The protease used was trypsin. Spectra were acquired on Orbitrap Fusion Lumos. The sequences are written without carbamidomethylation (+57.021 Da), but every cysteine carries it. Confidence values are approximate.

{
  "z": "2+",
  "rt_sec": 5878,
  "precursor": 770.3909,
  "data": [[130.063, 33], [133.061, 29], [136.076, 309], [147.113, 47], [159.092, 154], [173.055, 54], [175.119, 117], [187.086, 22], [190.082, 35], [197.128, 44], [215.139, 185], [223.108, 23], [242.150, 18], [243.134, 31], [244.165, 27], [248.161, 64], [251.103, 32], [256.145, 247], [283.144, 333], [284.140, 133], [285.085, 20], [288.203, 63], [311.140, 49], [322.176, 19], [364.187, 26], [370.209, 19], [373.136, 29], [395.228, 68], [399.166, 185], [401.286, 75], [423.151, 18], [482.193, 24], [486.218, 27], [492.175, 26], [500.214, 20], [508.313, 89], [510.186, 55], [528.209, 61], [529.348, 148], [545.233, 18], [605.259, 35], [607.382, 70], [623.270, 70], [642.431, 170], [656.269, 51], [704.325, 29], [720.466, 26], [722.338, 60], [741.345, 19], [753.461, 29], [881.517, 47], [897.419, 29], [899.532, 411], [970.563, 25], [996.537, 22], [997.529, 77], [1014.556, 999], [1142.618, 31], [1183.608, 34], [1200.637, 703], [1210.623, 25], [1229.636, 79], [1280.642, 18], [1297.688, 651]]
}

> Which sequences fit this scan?
FYSGDSYIVLFTK
Certainty: 99%

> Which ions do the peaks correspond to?
147.113 is y1 | 248.161 is y2 | 395.228 is y3 | 508.313 is y4 | 607.382 is y5 | 720.466 is y6 | 970.563 is y8 | 1142.618 is y10 | 1229.636 is y11 | 311.140 is b2 | 283.144 is a2 | 136.076 is immonium Y
Probably co-isolated: ELPWDEQLQIIR, 2+, precursor 770.41. Ions: 175.119 is y1 | 243.134 is b2 | 288.203 is y2 | 401.286 is y3 | 529.348 is y4 | 642.431 is y5 | 899.532 is y7 | 1014.556 is y8 | 1200.637 is y9 | 1297.688 is y10